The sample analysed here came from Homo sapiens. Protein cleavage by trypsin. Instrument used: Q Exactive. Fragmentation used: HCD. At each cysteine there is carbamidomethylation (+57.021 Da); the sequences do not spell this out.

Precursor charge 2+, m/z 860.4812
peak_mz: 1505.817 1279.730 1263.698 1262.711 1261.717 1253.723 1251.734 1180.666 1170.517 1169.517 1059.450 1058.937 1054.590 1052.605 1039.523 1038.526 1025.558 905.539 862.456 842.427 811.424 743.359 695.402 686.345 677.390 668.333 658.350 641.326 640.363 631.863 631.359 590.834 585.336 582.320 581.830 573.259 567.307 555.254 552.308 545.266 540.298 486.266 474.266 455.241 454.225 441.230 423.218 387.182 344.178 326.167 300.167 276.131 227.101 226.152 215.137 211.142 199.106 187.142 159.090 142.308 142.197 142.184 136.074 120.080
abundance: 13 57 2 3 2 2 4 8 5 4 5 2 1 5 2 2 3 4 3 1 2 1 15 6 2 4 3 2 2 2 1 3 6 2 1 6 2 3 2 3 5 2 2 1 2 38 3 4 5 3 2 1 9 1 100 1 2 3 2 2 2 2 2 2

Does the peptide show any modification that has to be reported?
Nope.

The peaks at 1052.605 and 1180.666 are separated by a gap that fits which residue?
A residue mass of 128.059, that of glutamine (Q), matches the observed gap of 128.061.

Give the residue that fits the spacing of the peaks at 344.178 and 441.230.
The two peaks differ by 97.052; this matches proline (P), residue mass 97.053.

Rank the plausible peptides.
KPTPASIPLFQVPEPV [confident, 99%]

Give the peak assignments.
120.080 immonium F
199.106 int(PT)
211.142 int(IP)
215.137 y2
226.152 b2
227.101 int(PE)
276.131 int(FQ)
326.167 y3-H2O
344.178 y3
423.218 y4-H2O
441.230 y4
454.225 int(QVPE)
486.266 int(PLFQ)
540.298 y5
567.307 int(PTPASI)
581.830 b11-H2O 2+
582.320 b6
585.336 int(PLFQV)
590.834 b11 2+
631.359 b12-H2O 2+
631.863 b12-H2O 2+ isotope
640.363 b12 2+
677.390 b7-H2O
695.402 b7
905.539 b9
1025.558 y9
1052.605 b10
1180.666 b11
1251.734 a12
1261.717 b12-H2O
1262.711 b12-NH3
1279.730 b12
1505.817 b14

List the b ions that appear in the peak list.
b2, b6, b7, b9, b10, b11, b12 and b14.

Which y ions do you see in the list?
y2, y3, y4, y5 and y9.

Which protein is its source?
Alpha-fetoprotein (AFP, P02771), residues 130 to 145.

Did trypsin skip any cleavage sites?
None were missed.